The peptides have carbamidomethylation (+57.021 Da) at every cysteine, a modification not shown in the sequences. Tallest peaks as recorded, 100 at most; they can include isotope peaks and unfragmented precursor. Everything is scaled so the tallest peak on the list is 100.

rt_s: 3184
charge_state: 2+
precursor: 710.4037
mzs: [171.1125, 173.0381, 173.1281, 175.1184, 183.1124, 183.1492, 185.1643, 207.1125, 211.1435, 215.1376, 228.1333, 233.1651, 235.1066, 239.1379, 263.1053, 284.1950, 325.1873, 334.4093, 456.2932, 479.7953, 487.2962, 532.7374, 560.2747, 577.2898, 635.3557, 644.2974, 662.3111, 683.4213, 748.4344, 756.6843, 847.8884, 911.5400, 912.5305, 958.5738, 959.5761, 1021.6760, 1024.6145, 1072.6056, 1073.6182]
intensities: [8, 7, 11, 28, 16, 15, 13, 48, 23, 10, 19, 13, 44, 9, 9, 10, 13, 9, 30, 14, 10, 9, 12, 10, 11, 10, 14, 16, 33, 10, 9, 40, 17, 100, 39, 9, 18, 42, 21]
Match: SFINPIIEFLAR
How sure: very strong
Formula: C68H106N16O17
Monoisotopic mass: 1418.7922 Da
Mass error: +0.5 ppm
Cleavages seen: 6 of 11
Observed mass: 1418.793 Da
Stretches of unproven order: S1-F2, P5-I6, E8-A11
Interpreted peaks: 958.5738 y8, 207.1125 a2, 235.1066 b2, 1072.6056 y9, 959.5761 y8 iso1, 748.4344 y6, 175.1184 y1, 211.1435 int(PI), 1073.6182 y9 iso1, 228.1333 int(IN), 183.1492 int(PI-28), 479.7953 y8^2, 325.1873 int(INP), 635.3557 y5

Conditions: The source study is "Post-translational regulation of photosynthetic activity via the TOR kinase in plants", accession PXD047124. The sample derives from Nicotiana benthamiana. The sample: material: leaf; treatment: biotin labelling; time: 30 min; extract: streptavidin enrichment of biotinylated proteins. Proteolytic enzyme: trypsin. Instrument and fragmentation method: Q Exactive, HCD.